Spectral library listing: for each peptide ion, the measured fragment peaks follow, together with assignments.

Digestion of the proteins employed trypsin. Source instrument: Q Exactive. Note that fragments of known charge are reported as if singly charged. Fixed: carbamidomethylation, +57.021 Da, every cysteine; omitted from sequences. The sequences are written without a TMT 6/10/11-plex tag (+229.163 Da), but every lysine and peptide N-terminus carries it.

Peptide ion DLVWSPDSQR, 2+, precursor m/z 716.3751
- 158.092 | 125 "y1-NH3"
- 175.119 | 674 "y1"
- 188.160 | 97
- 216.098 | 101 "internal-SQ"
- 230.170 | 1000 "tag ion"
- 248.181 | 116
- 273.212 | 236
- 300.119 | 83 "internal-SPD"
- 301.244 | 187
- 329.238 | 248
- 345.197 | 748 "b1"
- 361.198 | 245
- 376.275 | 115
- 390.209 | 749 "y3"
- 430.286 | 230 "a2"
- 442.323 | 160
- 458.281 | 649 "b2"
- 473.328 | 86
- 529.355 | 174 "a3"
- 557.350 | 592 "b3"
- 585.263 | 147 "y5-NH3"
- 602.289 | 112 "y5"
- 605.386 | 150
- 676.423 | 184
- 689.321 | 110 "y6"
- 743.429 | 192 "b4"
- 755.405 | 83
- 830.461 | 199 "b5"
- 875.400 | 206 "y7"
- 974.468 | 109 "y8"
- 1042.540 | 89 "b7"
- 1070.697 | 80
- 1087.553 | 226 "y9"
- 1102.589 | 131
- 1273.696 | 155
- 1274.614 | 270
- 1276.703 | 112
- 1277.623 | 115
- 1430.821 | 199
- 1431.741 | 457 "prec"
Probability: 0.99